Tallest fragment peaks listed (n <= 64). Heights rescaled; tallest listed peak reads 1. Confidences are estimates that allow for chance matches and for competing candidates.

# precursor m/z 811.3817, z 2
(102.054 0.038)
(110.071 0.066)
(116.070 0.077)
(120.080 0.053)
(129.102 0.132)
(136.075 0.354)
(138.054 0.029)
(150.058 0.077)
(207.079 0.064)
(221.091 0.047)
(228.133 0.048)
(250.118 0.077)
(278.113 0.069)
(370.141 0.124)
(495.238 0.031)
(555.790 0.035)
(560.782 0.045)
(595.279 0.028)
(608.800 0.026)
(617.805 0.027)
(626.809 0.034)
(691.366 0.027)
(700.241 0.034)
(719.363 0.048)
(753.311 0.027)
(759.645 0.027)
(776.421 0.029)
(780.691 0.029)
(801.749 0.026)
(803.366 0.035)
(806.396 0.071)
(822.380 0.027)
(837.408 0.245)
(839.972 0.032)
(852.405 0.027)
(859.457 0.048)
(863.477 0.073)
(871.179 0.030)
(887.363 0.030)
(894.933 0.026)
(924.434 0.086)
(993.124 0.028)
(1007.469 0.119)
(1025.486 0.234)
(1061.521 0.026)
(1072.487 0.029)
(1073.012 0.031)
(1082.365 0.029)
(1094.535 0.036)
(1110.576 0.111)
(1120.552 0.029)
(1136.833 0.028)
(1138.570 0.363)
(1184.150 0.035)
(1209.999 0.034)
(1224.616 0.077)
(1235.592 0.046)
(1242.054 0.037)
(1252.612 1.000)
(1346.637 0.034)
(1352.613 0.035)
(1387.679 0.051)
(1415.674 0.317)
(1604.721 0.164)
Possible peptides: {"SSTYRLESTLNYGM": "99%"}
Formula: C69H108N18O25S
Matched intensity: 70%
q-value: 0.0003
Protein: Coatomer subunit beta' (COPB2, P35605)
Protein positions: 258-271
Ion assignments: immonium E 102.054; immonium Y 136.075; y1 150.058; y2 207.079; internal-YG 221.091; internal-LN 228.133; internal-NY-28 250.118; internal-NY 278.113; y3 370.141; b10-18^2+ 560.782; b5 595.279; b11-18^2+ 617.805; b11^2+ 626.809; b7 837.408; b8 924.434; b9-18 1007.469; b9 1025.486; a10 1110.576; b10-18 1120.552; b10 1138.570; a11 1224.616; b11-17 1235.592; b11 1252.612; y11 1346.637; a12 1387.679; b12 1415.674

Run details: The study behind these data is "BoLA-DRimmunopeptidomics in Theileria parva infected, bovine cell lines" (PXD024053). The material is from Bos taurus. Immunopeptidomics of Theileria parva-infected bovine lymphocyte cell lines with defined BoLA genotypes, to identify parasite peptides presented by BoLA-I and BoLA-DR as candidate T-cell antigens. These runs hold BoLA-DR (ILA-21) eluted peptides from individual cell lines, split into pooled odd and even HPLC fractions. Enzyme: none (no digestion step).